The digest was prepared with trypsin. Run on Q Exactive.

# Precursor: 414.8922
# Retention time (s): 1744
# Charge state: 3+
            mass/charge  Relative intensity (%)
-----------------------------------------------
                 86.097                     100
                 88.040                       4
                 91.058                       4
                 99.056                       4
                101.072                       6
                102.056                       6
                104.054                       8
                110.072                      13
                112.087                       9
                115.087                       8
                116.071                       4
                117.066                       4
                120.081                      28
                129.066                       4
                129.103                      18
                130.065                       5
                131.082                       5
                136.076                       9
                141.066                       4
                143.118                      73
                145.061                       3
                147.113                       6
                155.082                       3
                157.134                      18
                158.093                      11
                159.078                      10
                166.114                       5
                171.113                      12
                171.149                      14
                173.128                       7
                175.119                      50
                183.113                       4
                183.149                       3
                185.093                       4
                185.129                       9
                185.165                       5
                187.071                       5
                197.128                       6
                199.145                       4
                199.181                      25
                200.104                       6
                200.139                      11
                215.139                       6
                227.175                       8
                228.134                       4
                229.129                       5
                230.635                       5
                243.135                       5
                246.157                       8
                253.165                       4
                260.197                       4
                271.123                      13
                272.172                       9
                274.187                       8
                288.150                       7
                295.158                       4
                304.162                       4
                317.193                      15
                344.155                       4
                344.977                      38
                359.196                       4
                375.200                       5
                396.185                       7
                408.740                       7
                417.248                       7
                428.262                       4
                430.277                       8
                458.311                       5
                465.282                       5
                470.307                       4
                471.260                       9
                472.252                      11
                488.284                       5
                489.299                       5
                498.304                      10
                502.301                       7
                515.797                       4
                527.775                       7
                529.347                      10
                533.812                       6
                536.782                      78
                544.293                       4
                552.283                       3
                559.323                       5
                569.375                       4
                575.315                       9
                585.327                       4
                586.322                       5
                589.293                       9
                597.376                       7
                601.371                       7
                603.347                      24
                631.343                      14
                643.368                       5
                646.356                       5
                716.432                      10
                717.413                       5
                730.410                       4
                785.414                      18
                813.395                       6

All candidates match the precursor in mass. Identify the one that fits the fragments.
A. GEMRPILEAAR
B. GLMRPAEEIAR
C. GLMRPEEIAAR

Answer C: GLMRPEEIAAR.

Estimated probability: 99%
Marked peaks: 86.097 Imm-L/I | 102.056 Imm-E | 104.054 Imm-M | 112.087 Imm-R-NH3 | 143.118 a2 | 158.093 y1-NH3 | 171.113 b2 | 175.119 y1 | 229.129 y2-NH3 | 246.157 y2 | 317.193 y3 | 430.277 y4 | 471.260 y8^2 | 527.775 y9-H2O^2 | 536.782 y9^2 | 559.323 y5 | 785.414 y7 | 813.395 b7
Further peaks fit a co-eluting peptide: IREVVASALER [z=3] - 304.162 y2 | 417.248 y3 | 488.284 y4 | 498.304 b4 | 575.315 y5 | 597.376 b5 | 646.356 y6